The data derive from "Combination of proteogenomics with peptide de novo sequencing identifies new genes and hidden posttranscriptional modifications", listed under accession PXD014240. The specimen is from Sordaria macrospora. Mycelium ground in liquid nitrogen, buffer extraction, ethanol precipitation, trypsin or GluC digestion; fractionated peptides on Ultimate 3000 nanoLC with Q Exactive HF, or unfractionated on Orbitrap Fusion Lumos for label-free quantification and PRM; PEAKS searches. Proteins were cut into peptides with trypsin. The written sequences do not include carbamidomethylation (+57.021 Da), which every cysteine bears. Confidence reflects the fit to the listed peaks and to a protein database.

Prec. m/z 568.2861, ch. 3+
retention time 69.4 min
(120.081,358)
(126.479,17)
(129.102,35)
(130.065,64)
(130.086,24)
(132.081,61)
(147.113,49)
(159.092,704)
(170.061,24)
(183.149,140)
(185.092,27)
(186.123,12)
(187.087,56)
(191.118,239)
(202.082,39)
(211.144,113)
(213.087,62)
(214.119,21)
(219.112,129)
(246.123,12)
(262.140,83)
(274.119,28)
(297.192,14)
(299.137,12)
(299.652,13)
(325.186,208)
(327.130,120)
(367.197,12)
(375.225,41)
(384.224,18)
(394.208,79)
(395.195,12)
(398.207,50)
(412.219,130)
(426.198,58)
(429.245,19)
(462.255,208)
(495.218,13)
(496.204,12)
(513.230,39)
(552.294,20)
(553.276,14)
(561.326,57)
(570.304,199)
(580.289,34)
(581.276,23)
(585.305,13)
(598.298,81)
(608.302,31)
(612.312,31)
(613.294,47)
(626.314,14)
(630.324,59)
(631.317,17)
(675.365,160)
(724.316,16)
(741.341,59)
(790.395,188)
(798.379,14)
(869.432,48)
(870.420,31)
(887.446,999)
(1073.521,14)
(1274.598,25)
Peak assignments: y8 887.446, immonium W 159.092, immonium F 120.081, a2 191.118, internal PLN 325.186, y4 462.255, y7 790.395, y6 675.365, internal PL-CO 183.149, internal PLNS 412.219, b2 219.112, internal PDN 327.130, internal PL 211.144, y2 262.140, internal PLNSW 598.298, internal PD 213.087, b6 630.324, internal PDNV 426.198, y5 561.326, y1 147.113, y8-H2O 869.432, b6-NH3 613.294, y3 375.225, internal NS 202.082, internal PDNVS 513.230, y1-H2O 129.102, y8-NH3 870.420, b6-H2O 612.312, internal SW 274.119, internal PD-CO 185.092, y11 1274.598, y1-NH3 130.086, internal NV 214.119, b4 429.245, internal PDNVSL 626.314, y9 1073.521, internal NV-CO 186.123, internal SW-CO 246.123
Proposed peptide: FAPLNSWPDNVSLDK - 99%
Molecular formula: C78H115N19O24
Precursor mass error: +0.1 ppm
Bond coverage: 11 of 14
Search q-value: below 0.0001
Protein: Catalase-peroxidase (katG, A0A8S8ZXI8)
Location: 112-126
Taxon: Sordaria macrospora
Order not shown by the fragments: F1-A2, P3-L4, N5-S6